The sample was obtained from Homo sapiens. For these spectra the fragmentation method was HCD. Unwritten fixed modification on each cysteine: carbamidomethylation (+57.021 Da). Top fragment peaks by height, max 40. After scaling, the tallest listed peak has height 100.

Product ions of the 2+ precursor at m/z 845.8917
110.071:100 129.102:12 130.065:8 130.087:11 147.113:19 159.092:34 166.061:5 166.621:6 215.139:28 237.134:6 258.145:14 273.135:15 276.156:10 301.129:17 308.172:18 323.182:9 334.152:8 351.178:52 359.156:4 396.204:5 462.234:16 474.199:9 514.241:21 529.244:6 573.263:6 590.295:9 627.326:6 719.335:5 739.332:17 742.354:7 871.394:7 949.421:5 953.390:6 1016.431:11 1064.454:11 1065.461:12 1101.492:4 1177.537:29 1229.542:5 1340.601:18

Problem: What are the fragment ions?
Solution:
ion	m/z
imm(H)	110.07
y(1)-H2O	129.10
y(1)-NH3	130.09
y(1)	147.11
imm(W)	159.09
int VH	237.13
y(2)-H2O	258.15
int HY-CO	273.14
y(2)	276.16
int HY	301.13
a(3)	323.18
b(3)	351.18
int TEQ	359.16
y(3)	462.23
b(4)	514.24
int HYLD	529.24
y(4)-NH3	573.26
y(4)	590.30
b(5)	627.33
y(5)	719.34
y(11)²⁺	739.33
b(6)	742.35
b(7)	871.39
y(7)	949.42
y(8)	1064.45
y(8)+i	1065.46
b(9)	1101.49
y(9)	1177.54
b(10)	1229.54
y(10)	1340.60

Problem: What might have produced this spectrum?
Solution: [Carbamyl]-AVHYLDETEQWEK (prob. 99%)

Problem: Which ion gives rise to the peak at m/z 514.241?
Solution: m/z 514.241 is labelled b(4), which refers to the first 4 residues (AVHY), charge 1+.